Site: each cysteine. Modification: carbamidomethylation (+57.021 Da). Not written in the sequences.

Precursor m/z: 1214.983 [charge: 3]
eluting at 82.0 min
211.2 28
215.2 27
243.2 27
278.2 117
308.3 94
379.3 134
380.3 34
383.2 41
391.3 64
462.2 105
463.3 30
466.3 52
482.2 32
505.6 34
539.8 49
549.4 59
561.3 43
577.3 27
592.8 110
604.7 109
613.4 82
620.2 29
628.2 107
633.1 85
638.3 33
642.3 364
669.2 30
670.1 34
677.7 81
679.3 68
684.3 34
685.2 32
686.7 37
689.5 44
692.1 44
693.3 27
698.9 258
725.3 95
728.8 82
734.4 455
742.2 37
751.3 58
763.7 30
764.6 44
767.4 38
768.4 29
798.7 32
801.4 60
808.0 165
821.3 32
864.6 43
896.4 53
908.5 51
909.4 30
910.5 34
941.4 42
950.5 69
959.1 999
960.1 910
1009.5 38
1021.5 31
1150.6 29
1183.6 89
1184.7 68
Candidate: ELGMLTRPLGDVIAFLPPLASTAEELSEMVAIMK
Confidence: 0.99
Next best: n/a
Modified residues: none
Bond coverage: 16 of 33
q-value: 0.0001
From protein: L-Lysine--8-amino-7-oxononanoate transaminase (bioK, P53555)
Residues: 404-437
Organism: Bacillus subtilis
Neutral mass: 3641.927 Da
What each peak is: y18^2 (959.1), b14^2 (734.4), b12^2 (642.3), b13^2 (698.9), y2 (278.2), b11^2 (592.8), y4 (462.2), b11 (1183.6), b11 iso1 (1184.7), y3 (391.3), b7 (801.4), y8 (908.5), y5 (561.3), y17^2 (910.5), y7 (821.3), y9 (1021.5), y8 iso1 (909.4), y4 iso1 (463.3), y10 (1150.6), b2 (243.2), a2 (215.2)

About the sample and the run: The sample was taken from Bacillus subtilis subsp. subtilis NCIB 3610 = ATCC 6051 = DSM 10. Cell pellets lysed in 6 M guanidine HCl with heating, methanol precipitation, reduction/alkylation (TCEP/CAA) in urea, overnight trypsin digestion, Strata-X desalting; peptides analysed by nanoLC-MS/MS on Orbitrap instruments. Recorded for this sample: strain: NCIB 3610; material: pellicle biofilm cells; time: 28 h. The protein sample was treated with trypsin for digestion. Fragmentation: HCD. Fragments were measured at unit resolution, so match them within 0.5 m/z.